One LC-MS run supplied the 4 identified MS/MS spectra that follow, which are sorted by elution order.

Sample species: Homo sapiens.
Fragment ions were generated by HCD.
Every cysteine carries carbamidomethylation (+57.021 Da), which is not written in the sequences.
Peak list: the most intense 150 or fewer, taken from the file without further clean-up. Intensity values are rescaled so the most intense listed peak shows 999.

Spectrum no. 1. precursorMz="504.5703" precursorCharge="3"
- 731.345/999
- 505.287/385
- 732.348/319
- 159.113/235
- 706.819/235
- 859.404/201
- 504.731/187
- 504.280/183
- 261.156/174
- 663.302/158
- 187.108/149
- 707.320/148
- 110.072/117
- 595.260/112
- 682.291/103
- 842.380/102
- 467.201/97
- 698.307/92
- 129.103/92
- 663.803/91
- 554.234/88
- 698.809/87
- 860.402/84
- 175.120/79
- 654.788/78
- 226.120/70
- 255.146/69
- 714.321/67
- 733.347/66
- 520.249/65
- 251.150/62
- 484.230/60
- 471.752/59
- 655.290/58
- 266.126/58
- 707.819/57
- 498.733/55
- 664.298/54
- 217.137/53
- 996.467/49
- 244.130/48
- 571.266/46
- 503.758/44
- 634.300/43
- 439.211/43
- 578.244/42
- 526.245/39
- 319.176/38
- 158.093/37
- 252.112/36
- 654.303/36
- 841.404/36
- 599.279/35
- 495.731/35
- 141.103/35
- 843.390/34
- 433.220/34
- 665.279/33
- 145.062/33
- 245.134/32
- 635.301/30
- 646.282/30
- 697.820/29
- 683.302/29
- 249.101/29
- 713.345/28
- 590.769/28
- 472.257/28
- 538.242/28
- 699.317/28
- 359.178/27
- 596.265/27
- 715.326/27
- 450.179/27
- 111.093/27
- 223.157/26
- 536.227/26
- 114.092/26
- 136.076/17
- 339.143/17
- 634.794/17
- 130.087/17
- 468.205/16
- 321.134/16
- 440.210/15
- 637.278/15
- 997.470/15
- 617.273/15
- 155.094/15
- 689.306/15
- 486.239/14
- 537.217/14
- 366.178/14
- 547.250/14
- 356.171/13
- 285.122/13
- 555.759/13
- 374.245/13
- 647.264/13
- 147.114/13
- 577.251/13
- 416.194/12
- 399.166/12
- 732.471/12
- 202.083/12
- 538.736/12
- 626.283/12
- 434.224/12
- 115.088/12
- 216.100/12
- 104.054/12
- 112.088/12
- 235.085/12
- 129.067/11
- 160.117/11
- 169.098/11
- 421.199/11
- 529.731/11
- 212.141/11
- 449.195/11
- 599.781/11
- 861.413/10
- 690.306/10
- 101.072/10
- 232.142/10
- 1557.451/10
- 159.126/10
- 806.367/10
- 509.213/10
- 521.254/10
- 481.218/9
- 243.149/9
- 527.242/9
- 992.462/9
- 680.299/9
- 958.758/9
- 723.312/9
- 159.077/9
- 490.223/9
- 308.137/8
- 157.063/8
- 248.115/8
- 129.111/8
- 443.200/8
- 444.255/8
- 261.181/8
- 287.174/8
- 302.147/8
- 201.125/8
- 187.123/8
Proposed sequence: VSGASNHQPNSNSGR
Confidence: 99%
Not ruled out: none found
Bond coverage: 14 of 14; Source protein: Isoleucine--tRNA ligase, mitochondrial (IARS2, Q9NSE4); Taxon: Homo sapiens; Observed mass: 1510.689 Da
Interpreted peaks:
731.345,y7
732.348,y7 isotope
159.113,a2
706.819,y14²⁺
859.404,y8
663.302,y13²⁺
187.108,b2
707.320,y14²⁺ isotope
110.072,Imm-H
842.380,y8-NH3
467.201,internal-SNHQ
698.307,y14-NH3²⁺
663.803,y13²⁺ isotope
698.809,y14-NH3²⁺ isotope
860.402,y8 isotope
175.120,y1
654.788,y13-NH3²⁺
226.120,b3-H2O
714.321,y7-NH3
733.347,y7 2nd isotope
520.249,y5
655.290,y13-NH3²⁺ isotope
266.126,internal-HQ
707.819,y14²⁺ 2nd isotope
498.733,y9²⁺
664.298,y13²⁺ 2nd isotope
996.467,y9
244.130,b3
634.300,y6
319.176,y3
158.093,y1-NH3
252.112,y5-NH3²⁺
654.303,y13-H2O²⁺
841.404,y8-H2O
599.279,y11²⁺
843.390,y8-NH3 isotope
433.220,y4
145.062,internal-SG
635.301,y6 isotope
697.820,y14-H2O²⁺
713.345,y7-H2O
590.769,y11-NH3²⁺
699.317,y14-NH3²⁺ 2nd isotope
715.326,y7-NH3 isotope
339.143,internal-SNH
468.205,internal-SNHQ isotope
321.134,internal-SNH-H2O
997.470,y9 isotope
617.273,y6-NH3
366.178,y7²⁺
547.250,y10-NH3²⁺
555.759,y10²⁺
416.194,y4-NH3
202.083,internal-SN
626.283,y12-NH3²⁺
434.224,y4 isotope
216.100,internal-SGA
112.088,Imm-R-NH3
129.067,internal-GA
160.117,a2 isotope
169.098,b2-H2O
421.199,y8-H2O²⁺
599.781,y11²⁺ isotope
861.413,y8 2nd isotope
101.072,Imm-Q
232.142,y2
521.254,y5 isotope
992.462,b10
159.077,internal-AS
490.223,y9-NH3²⁺
302.147,y3-NH3

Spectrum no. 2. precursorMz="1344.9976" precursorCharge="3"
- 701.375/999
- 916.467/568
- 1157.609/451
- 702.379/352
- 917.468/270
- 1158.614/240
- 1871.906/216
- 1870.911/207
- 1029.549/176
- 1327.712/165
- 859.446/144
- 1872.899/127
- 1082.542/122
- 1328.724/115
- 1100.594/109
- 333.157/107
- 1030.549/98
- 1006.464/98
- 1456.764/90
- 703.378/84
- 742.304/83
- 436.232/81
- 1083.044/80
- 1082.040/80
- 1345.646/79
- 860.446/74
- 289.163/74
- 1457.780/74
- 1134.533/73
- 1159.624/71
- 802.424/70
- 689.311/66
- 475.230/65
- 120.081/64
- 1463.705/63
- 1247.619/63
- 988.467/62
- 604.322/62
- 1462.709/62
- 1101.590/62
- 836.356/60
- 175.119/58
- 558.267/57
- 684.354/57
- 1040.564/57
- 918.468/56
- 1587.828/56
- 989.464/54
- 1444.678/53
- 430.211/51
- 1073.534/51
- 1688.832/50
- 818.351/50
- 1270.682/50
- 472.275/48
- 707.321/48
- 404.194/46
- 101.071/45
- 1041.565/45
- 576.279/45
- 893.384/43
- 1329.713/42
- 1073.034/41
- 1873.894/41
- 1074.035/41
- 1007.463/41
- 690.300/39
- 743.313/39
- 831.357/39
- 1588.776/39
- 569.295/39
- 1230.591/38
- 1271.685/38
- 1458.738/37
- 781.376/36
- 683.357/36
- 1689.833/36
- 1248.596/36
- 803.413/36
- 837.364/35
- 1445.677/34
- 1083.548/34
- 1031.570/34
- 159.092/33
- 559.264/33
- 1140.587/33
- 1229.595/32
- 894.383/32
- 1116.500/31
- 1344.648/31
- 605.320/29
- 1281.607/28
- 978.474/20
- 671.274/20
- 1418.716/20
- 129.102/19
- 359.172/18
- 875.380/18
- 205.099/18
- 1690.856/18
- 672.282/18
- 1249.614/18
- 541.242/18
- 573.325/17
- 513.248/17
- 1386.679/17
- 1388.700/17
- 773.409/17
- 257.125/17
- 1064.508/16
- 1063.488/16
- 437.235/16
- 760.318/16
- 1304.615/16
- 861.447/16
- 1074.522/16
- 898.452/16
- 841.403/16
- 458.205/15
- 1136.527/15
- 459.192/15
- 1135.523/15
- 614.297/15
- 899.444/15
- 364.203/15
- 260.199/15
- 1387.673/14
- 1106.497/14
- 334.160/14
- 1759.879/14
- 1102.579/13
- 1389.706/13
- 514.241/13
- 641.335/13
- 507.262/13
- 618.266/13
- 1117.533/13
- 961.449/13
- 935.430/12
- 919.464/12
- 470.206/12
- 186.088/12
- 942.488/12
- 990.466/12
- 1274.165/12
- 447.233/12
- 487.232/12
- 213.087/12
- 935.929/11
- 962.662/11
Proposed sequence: ATMMPDGTLGLTPPTTERFGQAATMEGIGAIGGTPPAFNR
Confidence: 90%
Not ruled out: none found
Bond coverage: 18 of 39; Source protein: Non-POU domain-containing octamer-binding protein (NONO, Q15233); Taxon: Homo sapiens; Observed mass: 4031.971 Da
Interpreted peaks:
701.375,y6
916.467,y9
1157.609,y12
702.379,y6 isotope
917.468,y9 isotope
1158.614,y12 isotope
1871.906,b18 isotope
1870.911,b18
1029.549,y10
1327.712,y14
859.446,y8
1872.899,b18 2nd isotope
1082.542,y22²⁺ isotope
1328.724,y14 isotope
1100.594,y11
333.157,internal-FGQ
1030.549,y10 isotope
1456.764,y15
703.378,y6 2nd isotope
436.232,y3
1083.044,y22²⁺ 2nd isotope
1082.040,y22²⁺
860.446,y8 isotope
289.163,y2
1159.624,y12 2nd isotope
802.424,y7
120.081,Imm-F
604.322,y5
1101.590,y11 isotope
175.119,y1
684.354,y6-NH3
918.468,y9 2nd isotope
430.211,internal-PAFN
1073.534,y22-H2O²⁺ isotope
1688.832,y17
1270.682,y13
404.194,internal-FGQA
101.071,Imm-Q
1073.034,y22-H2O²⁺
1873.894,b18 3rd isotope
1074.035,y22-H2O²⁺ 2nd isotope
1271.685,y13 isotope
1689.833,y17 isotope
1083.548,y22²⁺ 3rd isotope
1140.587,y12-NH3
605.320,y5 isotope
205.099,internal-FG
257.125,internal-GQA
437.235,y3 isotope
861.447,y8 2nd isotope
898.452,y9-H2O
899.444,y9-NH3
334.160,internal-FGQ isotope
1759.879,y18
507.262,y4
919.464,y9 3rd isotope
186.088,internal-GQ
213.087,internal-PD

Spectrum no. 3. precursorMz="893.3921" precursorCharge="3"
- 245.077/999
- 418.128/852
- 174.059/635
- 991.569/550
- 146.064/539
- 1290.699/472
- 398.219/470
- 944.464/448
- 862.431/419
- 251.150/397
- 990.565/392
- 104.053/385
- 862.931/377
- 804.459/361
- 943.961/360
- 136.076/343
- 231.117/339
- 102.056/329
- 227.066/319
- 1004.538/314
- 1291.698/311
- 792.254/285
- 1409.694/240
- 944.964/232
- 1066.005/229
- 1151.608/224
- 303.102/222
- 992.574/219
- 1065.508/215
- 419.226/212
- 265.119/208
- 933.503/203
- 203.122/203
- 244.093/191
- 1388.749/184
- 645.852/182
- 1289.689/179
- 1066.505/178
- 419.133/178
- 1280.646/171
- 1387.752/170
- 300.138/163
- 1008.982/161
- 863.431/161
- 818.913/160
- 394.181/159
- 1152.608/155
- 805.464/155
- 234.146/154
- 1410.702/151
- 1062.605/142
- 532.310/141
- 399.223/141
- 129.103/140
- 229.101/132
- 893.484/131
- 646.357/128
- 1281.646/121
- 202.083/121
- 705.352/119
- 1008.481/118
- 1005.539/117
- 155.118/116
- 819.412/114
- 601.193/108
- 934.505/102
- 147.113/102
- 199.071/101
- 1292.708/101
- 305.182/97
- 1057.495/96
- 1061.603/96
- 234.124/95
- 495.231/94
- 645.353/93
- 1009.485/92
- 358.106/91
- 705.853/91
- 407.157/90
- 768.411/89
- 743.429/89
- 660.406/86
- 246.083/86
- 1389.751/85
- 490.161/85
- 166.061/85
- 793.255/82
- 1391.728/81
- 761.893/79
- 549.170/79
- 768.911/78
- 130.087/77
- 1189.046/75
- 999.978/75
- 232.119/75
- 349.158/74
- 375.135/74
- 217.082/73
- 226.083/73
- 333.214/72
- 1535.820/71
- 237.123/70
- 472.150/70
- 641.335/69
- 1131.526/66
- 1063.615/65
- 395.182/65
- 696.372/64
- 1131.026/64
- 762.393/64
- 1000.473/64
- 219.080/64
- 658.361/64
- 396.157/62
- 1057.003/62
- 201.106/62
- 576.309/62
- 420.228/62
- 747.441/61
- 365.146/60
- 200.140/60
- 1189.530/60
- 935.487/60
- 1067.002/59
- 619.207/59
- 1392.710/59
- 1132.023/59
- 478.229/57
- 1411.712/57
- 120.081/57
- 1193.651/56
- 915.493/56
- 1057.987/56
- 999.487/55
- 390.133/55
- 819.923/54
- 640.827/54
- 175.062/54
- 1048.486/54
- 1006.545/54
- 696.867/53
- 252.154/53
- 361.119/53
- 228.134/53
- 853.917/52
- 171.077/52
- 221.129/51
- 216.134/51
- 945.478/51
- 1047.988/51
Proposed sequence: [Acetyl]-MEDMNEYSNIEEFAEGSKINASK
Confidence: 99%
Not ruled out: none found
Bond coverage: 22 of 22; Source protein: Heterogeneous nuclear ribonucleoprotein D-like (HNRNPDL, O14979); Taxon: Homo sapiens; Observed mass: 2677.154 Da
Interpreted peaks:
245.077,internal-ED
418.128,b3
174.059,b1
146.064,a1
944.464,y17²⁺ isotope
862.431,y16²⁺
104.053,Imm-M
862.931,y16²⁺ isotope
804.459,y8
943.961,y17²⁺
136.076,Imm-Y
102.056,Imm-E
227.066,internal-ED-H2O
1004.538,y10
792.254,b6
1409.694,y13
944.964,y17²⁺ 2nd isotope
1066.005,y19²⁺ isotope
1151.608,y11
303.102,b2
1065.508,y19²⁺
419.226,y4
933.503,y9
244.093,internal-NE
1066.505,y19²⁺ 2nd isotope
419.133,b3 isotope
1280.646,y12
1008.982,y18²⁺ isotope
863.431,y16²⁺ 2nd isotope
818.913,y15²⁺
1152.608,y11 isotope
805.464,y8 isotope
234.146,y2
1410.702,y13 isotope
532.310,y5
129.103,y1-H2O
1281.646,y12 isotope
202.083,internal-SN
705.352,y13²⁺
1008.481,y18²⁺
1005.539,y10 isotope
819.412,y15²⁺ isotope
934.505,y9 isotope
147.113,y1
305.182,y3
1009.485,y18²⁺ 2nd isotope
705.853,y13²⁺ isotope
407.157,internal-NEY
660.406,y6
246.083,internal-ED isotope
490.161,internal-EDMN
793.255,b6 isotope
761.893,y14²⁺
549.170,b4
130.087,y1-NH3
999.978,y18-NH3²⁺
375.135,internal-MNE
217.082,internal-ED-CO
226.083,internal-NE-H2O
641.335,y12²⁺ isotope
1131.526,y20²⁺ isotope
1131.026,y20²⁺
762.393,y14²⁺ isotope
1000.473,y18-NH3²⁺ isotope
576.309,y11²⁺
420.228,y4 isotope
747.441,y7
365.146,internal-YSN
200.140,internal-NI-CO
1067.002,y19²⁺ 3rd isotope
1132.023,y20²⁺ 2nd isotope
478.229,internal-YSNI
1411.712,y13 2nd isotope
120.081,Imm-F
915.493,y9-H2O
999.487,y18-H2O²⁺
390.133,a3
640.827,y12²⁺
175.062,b1 isotope
1006.545,y10 2nd isotope
361.119,internal-DMN
228.134,internal-NI
853.917,y16-NH3²⁺
216.134,y2-H2O

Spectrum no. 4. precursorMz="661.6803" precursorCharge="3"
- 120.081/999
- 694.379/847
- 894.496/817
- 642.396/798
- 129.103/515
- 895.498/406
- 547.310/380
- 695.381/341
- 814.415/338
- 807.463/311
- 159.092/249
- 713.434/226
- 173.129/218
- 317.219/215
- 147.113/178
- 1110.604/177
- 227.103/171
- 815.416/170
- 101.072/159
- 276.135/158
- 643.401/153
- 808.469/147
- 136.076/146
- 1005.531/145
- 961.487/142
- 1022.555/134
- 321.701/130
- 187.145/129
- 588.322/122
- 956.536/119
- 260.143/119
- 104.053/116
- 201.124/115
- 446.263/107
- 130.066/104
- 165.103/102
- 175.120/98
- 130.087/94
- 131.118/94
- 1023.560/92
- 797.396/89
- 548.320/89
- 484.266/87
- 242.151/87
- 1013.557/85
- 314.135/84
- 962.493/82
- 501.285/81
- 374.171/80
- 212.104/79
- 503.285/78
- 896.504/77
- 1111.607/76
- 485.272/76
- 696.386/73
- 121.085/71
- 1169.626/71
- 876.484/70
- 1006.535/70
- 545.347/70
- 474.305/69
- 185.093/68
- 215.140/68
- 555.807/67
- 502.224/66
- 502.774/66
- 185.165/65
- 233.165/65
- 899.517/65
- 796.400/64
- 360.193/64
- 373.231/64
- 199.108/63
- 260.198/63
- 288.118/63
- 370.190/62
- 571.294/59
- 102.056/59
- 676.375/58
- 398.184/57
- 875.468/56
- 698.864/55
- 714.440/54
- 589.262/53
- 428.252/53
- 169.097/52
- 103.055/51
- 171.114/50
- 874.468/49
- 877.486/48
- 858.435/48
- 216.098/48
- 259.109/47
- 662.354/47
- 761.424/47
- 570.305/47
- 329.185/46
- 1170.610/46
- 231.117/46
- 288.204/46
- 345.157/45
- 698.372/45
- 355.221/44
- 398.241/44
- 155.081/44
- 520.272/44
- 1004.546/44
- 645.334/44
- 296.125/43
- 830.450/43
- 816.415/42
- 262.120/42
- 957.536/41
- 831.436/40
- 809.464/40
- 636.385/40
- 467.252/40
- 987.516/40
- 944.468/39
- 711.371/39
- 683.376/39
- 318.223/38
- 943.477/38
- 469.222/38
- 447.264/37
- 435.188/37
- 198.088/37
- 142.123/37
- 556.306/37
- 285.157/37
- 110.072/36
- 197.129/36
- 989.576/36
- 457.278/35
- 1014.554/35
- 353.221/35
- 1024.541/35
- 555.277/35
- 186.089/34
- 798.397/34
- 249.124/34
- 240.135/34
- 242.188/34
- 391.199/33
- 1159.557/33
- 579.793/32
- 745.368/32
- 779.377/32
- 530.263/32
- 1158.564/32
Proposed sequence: MKLQSPEFQSLFTEGLK
Confidence: 99%
Not ruled out: none found
Bond coverage: 14 of 16; Source protein: CCA tRNA nucleotidyltransferase 1, mitochondrial (TRNT1, Q96Q11); Taxon: Homo sapiens; Observed mass: 1982.019 Da
Interpreted peaks:
120.081,Imm-F
694.379,y6
894.496,y8
129.103,y1-H2O
895.498,y8 isotope
547.310,y5
695.381,y6 isotope
814.415,b7
807.463,y7
173.129,internal-SL-CO
317.219,y3
147.113,y1
227.103,internal-PE
815.416,b7 isotope
101.072,Imm-Q
276.135,internal-FQ
808.469,y7 isotope
1005.531,y9-NH3
961.487,b8
1022.555,y9
588.322,b5
260.143,b2
104.053,Imm-M
201.124,internal-SL
446.263,y4
130.087,y1-NH3
1023.560,y9 isotope
797.396,b7-NH3
242.151,internal-LQ
314.135,internal-SPE
962.493,b8 isotope
501.285,b4
374.171,internal-PEF
896.504,y8 2nd isotope
696.386,y6 2nd isotope
121.085,Imm-F isotope
1169.626,y10
876.484,y8-H2O
1006.535,y9-NH3 isotope
185.093,internal-SP
502.774,y9-H2O²⁺
796.400,b7-H2O
373.231,b3
199.108,internal-PE-CO
260.198,y2
288.118,internal-TEG
571.294,b5-NH3
102.056,Imm-E
676.375,y6-H2O
589.262,internal-PEFQS
428.252,y4-H2O
171.114,internal-GL
877.486,y8-H2O isotope
216.098,internal-QS
570.305,b5-H2O
329.185,internal-LQS
355.221,b3-H2O
1004.546,y9-H2O
645.334,b11²⁺
296.125,internal-SPE-H2O
816.415,b7 2nd isotope
318.223,y3 isotope
943.477,b8-H2O
447.264,y4 isotope
435.188,internal-FTEG
198.088,internal-QS-H2O
457.278,internal-KLQS
798.397,b7-NH3 isotope
249.124,internal-FT
242.188,y2-H2O
1159.557,b10-NH3
1158.564,b10-H2O